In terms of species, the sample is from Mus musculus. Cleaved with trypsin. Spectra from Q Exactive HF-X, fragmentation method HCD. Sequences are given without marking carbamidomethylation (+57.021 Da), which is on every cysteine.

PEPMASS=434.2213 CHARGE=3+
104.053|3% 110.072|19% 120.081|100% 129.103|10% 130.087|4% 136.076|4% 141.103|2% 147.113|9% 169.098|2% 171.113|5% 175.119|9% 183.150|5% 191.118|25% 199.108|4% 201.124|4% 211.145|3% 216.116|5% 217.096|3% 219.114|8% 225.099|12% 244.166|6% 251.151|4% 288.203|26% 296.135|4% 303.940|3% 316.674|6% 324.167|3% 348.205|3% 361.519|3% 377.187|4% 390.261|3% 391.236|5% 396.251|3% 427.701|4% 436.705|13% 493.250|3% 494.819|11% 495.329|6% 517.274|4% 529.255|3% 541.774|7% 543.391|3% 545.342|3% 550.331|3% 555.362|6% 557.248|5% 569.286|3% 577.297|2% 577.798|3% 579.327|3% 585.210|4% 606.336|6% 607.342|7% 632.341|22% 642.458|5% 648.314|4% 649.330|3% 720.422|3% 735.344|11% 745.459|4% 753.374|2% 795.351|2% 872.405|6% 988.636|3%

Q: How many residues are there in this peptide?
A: The peptide has 11 residues.

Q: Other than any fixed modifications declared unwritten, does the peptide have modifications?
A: Modifications to report: none.

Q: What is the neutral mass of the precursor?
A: 1299.642 Da; that is (m/z − 1.00728) times 3.

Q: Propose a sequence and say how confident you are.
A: FAPLHSMNDLR
Posterior probability: 99%

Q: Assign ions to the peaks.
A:
| m/z | ion |
|---|---|
| 175.119 | y1 +R |
| 288.203 | y2 +L |
| 517.274 | y4 +ND |
| 648.314 | y5 +M |
| 735.344 | y6 +S |
| 872.405 | y7 +H |
| 436.705 | y7 2+ |
| 493.250 | y8 2+ +L |
| 541.774 | y9 2+ +P |
| 361.519 | y9 3+ |
| 577.297 | y10 2+ +A |
| 219.114 | b2 +FA |
| 427.701 | y7-H2O 2+ |
| 191.118 | a2 |
| 141.103 | internal AP-CO |
| 169.098 | internal AP |
| 183.150 | internal PL-CO |
| 211.145 | internal PL |
| 225.099 | internal HS |
| 251.151 | internal LH |
| 348.205 | internal PLH |
| 104.053 | imm. M |
| 110.072 | imm. H |
| 120.081 | imm. F |